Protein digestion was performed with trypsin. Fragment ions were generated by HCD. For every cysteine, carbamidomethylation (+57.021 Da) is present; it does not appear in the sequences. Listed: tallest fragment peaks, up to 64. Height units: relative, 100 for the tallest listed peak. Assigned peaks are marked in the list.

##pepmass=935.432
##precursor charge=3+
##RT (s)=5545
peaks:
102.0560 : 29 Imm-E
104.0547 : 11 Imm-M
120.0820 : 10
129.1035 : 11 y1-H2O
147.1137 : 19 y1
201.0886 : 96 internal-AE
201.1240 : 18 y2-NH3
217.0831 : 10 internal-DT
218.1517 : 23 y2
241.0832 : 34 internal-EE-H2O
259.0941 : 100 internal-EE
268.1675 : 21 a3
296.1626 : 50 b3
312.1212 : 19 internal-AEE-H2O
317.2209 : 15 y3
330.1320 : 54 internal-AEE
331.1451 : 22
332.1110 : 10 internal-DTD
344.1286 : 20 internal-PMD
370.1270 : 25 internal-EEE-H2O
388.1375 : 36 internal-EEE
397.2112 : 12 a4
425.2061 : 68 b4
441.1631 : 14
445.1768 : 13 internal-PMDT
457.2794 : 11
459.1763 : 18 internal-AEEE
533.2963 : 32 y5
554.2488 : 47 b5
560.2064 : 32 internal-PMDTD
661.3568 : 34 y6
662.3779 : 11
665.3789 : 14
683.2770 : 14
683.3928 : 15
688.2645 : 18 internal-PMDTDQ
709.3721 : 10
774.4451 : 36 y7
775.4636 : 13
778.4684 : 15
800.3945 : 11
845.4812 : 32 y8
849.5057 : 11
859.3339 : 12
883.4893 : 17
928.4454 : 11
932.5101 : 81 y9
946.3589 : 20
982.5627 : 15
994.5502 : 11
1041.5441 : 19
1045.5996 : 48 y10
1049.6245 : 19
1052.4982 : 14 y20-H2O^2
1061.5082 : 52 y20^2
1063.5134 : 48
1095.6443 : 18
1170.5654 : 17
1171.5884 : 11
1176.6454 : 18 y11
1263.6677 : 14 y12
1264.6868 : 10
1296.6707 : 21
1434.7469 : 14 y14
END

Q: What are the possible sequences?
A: (pyro)-QLAEEEPMDTDQGNSMLSAIQSEVAK - 99%

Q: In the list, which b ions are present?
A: b3, b4 and b5.

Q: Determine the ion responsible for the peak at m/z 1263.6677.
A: That's y12 at m/z 1263.6677, in other words the last 12 residues (SMLSAIQSEVAK), charge 1+.

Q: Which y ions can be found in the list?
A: y1, y2, y3, y5, y6, y7, y8, y9, y10, y11, y12, y14 and y20.